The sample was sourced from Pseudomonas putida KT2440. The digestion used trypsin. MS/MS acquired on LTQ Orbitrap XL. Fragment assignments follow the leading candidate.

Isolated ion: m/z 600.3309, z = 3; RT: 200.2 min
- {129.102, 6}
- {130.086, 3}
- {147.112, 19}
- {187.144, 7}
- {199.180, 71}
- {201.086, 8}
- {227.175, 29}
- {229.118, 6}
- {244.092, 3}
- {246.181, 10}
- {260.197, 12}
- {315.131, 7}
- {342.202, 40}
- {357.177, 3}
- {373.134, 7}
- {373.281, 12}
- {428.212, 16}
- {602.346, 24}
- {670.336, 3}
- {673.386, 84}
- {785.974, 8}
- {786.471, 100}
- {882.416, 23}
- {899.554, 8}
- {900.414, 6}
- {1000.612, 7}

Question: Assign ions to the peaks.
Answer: y1 +K at 147.112 | y2 +V at 246.181 | y5 +NEL at 602.346 | y6 +A at 673.386 | y7 +L at 786.471 | y8 +I at 899.554 | y9 +T at 1000.612 | b2 +LI at 227.175 | b7 at 670.336 | y1-H2O at 129.102 | y1-NH3 at 130.086 | b9-H2O at 882.416 | a2 at 199.180 | internal AE at 201.086 | internal NE at 244.092 | internal ANE at 315.131 | internal ELV at 342.202 | internal NEL at 357.177 | internal AEGD at 373.134 | internal LANE at 428.212

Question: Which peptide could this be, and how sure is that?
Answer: LIAEGDAETILANELVK
How sure: very high, 99%

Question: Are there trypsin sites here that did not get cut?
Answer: Count: 0.